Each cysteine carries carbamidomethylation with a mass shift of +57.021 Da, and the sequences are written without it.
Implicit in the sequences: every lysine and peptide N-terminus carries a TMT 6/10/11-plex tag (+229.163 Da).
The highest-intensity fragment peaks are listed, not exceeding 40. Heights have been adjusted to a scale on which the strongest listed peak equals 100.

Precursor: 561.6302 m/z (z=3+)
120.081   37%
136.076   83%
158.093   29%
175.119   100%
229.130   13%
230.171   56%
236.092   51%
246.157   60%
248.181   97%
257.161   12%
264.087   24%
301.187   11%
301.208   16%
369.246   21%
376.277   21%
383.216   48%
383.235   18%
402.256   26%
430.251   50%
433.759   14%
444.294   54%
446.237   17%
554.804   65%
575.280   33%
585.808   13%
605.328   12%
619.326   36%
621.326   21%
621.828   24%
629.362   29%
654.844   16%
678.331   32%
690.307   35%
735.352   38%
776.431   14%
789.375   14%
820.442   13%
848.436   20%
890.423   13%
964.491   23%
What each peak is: y1 175.119, imm(Y) 136.076, b7++ 554.804, y2 246.157, cleaved tag 230.171, imm(F) 120.081, b8++ 619.326, y6 690.307, y5 575.280, y1-NH3 158.093, b3-NH3 629.362, y4 446.237, b9++ 654.844, b4-NH3 776.431, y7 789.375, y8 890.423, y2-NH3 229.130
Top hit: RPYFTVDEAEAR
Match probability: 0.99
Lower-ranked matches: none
Formula: C72[13C]4H116N19[15N]O23; Calculated mass: 1681.8627 Da; Precursor error: +3.6 ppm; Explained intensity: 50%; Backbone bonds with an ion: 8 of 11; Source protein: Nectin-1 (Nectin1, Q9JKF6); Taxon: Mus musculus

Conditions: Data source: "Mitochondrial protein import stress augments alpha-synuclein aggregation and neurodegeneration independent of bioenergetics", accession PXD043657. The sample was sourced from Mus musculus. Recorded for this sample: material: spinal cord, Triton X-100 insoluble fraction; extract: 0.5% Triton X-100 insoluble fraction. The protease used was trypsin. Instrument | Orbitrap Fusion Lumos.